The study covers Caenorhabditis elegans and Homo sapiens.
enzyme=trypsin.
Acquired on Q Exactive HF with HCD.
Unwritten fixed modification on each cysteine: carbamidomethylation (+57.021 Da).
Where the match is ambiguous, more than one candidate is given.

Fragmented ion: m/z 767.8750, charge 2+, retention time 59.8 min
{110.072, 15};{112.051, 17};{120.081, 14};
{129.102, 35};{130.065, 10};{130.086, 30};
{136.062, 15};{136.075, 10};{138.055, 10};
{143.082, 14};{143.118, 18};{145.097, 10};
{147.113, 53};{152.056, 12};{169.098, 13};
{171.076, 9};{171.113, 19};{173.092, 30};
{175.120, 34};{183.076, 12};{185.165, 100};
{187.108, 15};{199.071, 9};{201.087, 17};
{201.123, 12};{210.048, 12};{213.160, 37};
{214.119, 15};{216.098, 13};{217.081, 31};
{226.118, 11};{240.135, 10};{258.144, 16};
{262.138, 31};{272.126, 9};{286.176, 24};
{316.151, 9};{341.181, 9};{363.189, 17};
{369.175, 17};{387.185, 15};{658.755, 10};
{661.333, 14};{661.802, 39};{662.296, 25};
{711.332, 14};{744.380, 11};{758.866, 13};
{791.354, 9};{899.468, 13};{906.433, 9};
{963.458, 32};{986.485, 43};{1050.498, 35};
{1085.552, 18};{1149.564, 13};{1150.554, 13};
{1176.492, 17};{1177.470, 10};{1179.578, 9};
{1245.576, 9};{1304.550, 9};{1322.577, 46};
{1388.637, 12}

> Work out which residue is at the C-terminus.
Residue: lysine (K).

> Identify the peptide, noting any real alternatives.
LVTEEEREWTDK
Confidence: 99%

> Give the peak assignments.
y1-H2O	129.10
y1-NH3	130.09
y1	147.11
a2	185.17
b2	213.16
y2	262.14
y3	363.19
y10^2	661.80
y11^2	711.33
parent-H2O^2	758.87
y7	963.46
b8	986.49
y10	1322.58
b11	1388.64

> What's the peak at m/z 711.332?
The peak at m/z 711.332 is assigned to y11^2, which represents the last 11 residues (VTEEEREWTDK), charge 2+.

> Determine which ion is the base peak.
m/z 185.165: a2, the first 2 residues (LV), charge 1+, minus CO.